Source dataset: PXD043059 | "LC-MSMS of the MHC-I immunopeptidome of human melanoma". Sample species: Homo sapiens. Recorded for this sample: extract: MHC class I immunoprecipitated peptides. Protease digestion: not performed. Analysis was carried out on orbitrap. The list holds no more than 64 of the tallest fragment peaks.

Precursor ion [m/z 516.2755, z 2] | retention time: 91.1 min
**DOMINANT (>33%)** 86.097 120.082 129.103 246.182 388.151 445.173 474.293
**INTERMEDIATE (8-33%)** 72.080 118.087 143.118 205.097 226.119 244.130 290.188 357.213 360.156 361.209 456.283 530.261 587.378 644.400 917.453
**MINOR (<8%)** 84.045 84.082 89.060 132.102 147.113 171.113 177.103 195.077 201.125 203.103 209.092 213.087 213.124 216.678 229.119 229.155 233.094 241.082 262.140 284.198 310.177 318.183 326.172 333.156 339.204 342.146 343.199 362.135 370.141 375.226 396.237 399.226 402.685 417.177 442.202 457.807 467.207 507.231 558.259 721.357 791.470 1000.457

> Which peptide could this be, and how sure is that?
[Gln->pyro-Glu]-QEFGILDKV, high

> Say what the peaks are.
72.080  immonium V
84.045  a1+
84.082  immonium K-NH3
86.097  immonium L/I
118.087  y1+
120.082  immonium F
143.118  GI-CO internal
171.113  GI internal
177.103  FG-CO internal
201.125  LD-CO internal
205.097  FG internal
213.087  a2+
229.119  LD internal
229.155  y2-NH3+
241.082  b2+
244.130  DK internal
246.182  y2+
284.198  GIL internal
318.183  FGI internal
343.199  y3-H2O+
357.213  LDK internal
360.156  a3+
361.209  y3+
370.141  b3-H2O+
388.151  b3+
396.237  y7++
399.226  GILD internal
417.177  a4+
445.173  b4+
456.283  y4-H2O+
474.293  y4+
530.261  a5+
558.259  b5+
587.378  y5+
644.400  y6+
791.470  y7+

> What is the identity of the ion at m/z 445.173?
The signal at m/z 445.173 corresponds to b4+, namely the first 4 residues (QEFG), charge 1+.

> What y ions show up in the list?
y1, y2, y3, y4, y5, y6 and y7.

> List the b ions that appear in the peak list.
b2, b3, b4 and b5.

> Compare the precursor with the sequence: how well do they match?
The calculated value is m/z 516.2740, and the resulting error is +2.8 ppm.